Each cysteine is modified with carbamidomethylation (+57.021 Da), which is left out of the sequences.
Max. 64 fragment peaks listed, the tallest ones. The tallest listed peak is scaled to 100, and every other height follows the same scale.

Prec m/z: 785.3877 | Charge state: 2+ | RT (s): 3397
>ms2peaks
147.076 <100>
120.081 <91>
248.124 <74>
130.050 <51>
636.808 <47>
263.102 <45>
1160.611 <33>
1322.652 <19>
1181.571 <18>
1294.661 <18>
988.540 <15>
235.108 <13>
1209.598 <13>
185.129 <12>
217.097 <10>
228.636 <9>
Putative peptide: FDFGDGARPFVLTQ, 90%
Share of listed intensity explained: 78%
Bond coverage: 4 of 13
Protein: DUF885 domain-containing protein (CCNA_03148, A0A0H3CAV8)
Location: 125-138
Species: Caulobacter vibrioides
Specificity: one end was not made by the enzyme
Residues the ladder does not order: F1-D2, G4-L12
Labelled peaks: 147.076: y(1), 120.081: imm F, 248.124: y(2), 130.050: y(1)-NH3, 263.102: b(2), 1160.611: y(11), 1322.652: b(12), 1294.661: a(12), 235.108: a(2)

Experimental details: The origin of the sample is Caulobacter vibrioides. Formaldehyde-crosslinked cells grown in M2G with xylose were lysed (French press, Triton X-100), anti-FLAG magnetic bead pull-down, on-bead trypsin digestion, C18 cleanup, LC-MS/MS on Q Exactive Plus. The peptides come from proteins digested with trypsin. Fragment spectra were generated by HCD and measured on Q Exactive Plus.